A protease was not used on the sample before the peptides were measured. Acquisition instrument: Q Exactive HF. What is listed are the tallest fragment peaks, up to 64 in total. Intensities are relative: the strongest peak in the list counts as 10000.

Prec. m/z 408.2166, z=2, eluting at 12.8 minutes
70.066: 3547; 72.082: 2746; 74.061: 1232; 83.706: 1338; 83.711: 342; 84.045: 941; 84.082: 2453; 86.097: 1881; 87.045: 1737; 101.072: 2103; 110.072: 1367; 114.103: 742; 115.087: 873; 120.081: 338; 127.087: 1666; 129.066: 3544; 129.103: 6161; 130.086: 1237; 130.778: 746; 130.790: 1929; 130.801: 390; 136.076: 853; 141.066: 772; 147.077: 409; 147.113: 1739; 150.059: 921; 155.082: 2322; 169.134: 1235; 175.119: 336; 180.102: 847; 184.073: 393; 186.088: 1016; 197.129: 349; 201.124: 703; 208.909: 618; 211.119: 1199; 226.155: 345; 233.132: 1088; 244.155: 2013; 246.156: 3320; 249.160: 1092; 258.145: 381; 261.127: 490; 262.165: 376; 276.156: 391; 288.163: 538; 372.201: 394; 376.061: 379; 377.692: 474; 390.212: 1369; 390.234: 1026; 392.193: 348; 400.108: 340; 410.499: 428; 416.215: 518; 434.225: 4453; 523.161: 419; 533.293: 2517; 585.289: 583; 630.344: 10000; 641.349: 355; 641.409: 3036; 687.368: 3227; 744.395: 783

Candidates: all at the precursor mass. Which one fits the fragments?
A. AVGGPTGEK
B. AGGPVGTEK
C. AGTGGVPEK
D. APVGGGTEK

B, AGGPVGTEK. How many b and y ions match? 4 for A, 9 for B, 5 for C and 4 for D.

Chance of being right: 0.99
Marked peaks:
70.066: immonium P
72.082: immonium V
74.061: immonium T
84.045: immonium E-H2O
84.082: immonium K-NH3
101.072: a(2)
127.087: internal-GP-CO
129.066: b(2)
129.103: y(1)-H2O
130.086: y(1)-NH3
147.113: y(1)
155.082: internal-GP
169.134: internal-PV-CO
186.088: b(3)
197.129: internal-PV
258.145: y(2)-H2O
276.156: y(2)
416.215: y(4)-H2O
434.225: y(4)
533.293: y(5)
630.344: y(6)
687.368: y(7)
744.395: y(8)